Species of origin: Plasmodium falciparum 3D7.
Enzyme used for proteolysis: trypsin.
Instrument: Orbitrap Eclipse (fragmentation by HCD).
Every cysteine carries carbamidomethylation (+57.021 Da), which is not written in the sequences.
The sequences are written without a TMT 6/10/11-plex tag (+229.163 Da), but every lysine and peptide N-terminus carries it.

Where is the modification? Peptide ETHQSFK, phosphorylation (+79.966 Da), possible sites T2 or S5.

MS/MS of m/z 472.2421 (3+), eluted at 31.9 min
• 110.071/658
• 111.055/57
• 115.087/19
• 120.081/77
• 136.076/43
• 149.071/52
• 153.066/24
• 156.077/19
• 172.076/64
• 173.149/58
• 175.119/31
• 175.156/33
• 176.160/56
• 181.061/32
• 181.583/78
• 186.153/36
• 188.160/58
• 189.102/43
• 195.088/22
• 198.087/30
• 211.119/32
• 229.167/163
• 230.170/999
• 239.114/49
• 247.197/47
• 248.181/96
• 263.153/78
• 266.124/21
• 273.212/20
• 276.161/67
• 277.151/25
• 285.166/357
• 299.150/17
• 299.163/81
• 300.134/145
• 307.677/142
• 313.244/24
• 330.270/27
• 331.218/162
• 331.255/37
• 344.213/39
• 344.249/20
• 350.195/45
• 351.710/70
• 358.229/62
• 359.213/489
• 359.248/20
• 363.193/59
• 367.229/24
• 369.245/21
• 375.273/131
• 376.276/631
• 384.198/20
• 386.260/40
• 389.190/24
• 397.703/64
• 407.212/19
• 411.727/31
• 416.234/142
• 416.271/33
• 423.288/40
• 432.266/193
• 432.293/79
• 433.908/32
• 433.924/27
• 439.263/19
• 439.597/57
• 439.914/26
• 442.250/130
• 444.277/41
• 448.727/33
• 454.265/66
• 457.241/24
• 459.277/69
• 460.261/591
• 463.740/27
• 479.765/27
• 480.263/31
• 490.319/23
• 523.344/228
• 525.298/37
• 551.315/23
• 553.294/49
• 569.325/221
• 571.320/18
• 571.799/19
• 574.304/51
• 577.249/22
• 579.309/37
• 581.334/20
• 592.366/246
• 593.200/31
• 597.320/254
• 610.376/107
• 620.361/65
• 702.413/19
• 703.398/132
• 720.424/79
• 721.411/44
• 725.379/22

The modification resides on S5; written in full, ETHQS[Phospho]FK. Localization to S5 is in line with b3(2+) at 299.163, b2 at 460.261 and b3 at 597.320; localization to T2 is not.

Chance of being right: 0.99
Marked peaks: {"imm. H": 110.07, "imm. F": 120.08, "int. TH-CO": 211.12, "whole tag": 230.17, "int. TH": 239.11, "int. HQ": 266.12, "b3(2+)": 299.16, "a1": 331.22, "b1": 359.21, "y1-NH3": 359.25, "b4(2+)": 363.19, "y1": 376.28, "b5-H3PO4(2+)": 397.70, "a2": 432.27, "b2-H2O": 442.25, "b2": 460.26, "y6-H3PO4(2+)": 479.77, "y6-H3PO4(2+) isotope": 480.26, "y2": 523.34, "a3": 569.33, "b3-H2O": 579.31, "y3-H3PO4": 592.37, "b3": 597.32, "y4-H3PO4": 720.42, "b4": 725.38}